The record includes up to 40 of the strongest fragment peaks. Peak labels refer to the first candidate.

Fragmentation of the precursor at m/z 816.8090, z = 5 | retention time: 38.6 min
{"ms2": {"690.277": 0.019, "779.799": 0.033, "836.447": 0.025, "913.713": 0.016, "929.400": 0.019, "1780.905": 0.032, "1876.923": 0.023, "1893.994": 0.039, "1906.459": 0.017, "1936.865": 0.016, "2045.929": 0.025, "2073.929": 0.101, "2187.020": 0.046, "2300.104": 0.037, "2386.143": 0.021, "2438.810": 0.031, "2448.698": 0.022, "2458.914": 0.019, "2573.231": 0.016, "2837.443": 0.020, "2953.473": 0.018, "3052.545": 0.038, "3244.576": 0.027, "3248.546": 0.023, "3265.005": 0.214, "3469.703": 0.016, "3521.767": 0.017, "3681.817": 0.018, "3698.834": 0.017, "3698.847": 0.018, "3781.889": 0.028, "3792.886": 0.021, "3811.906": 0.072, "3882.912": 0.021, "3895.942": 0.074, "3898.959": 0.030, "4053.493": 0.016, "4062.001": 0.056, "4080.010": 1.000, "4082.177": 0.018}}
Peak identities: 836.447: y7; 1780.905: y17; 1893.994: y18; 2953.473: y28; 3052.545: y29; 3521.767: y34; 690.277: b6; 929.400: b9; 1936.865: b19; 2073.929: b20; 2187.020: b21; 2300.104: b22; 3244.576: b32; 3469.703: b34; 3698.834: b36; 3811.906: b37; 1906.459: b37(2+); 3898.959: b38; 3681.817: b36-NH3; 2045.929: a20; 4080.010: precursor
Rank 1: ADDKEMPAAVVDGHDQVTGHIISTTIGGKNGEPKQTISY
Conf.: fairly high
Close rivals: n/a
Modified residues: none; Theoretical neutral mass: 4078.9906 Da; Precursor mass error: +4.4 ppm; Share of listed intensity explained: 70%; Cleavages seen: 14 of 38; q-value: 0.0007; Protein: Shaggy-related protein kinase eta (ASK7, Q39011); Precursor neutral mass: 4079.009 Da; Order not fixed by the main ion series: A1-E5, P7-A9, D12-G19, S23-E32, P33-K34, Q35-T36

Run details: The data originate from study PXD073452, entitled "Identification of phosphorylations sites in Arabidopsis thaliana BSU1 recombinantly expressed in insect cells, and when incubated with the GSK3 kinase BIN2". Material from Arabidopsis thaliana was analysed. Proteins were proteolysed with chymotrypsin.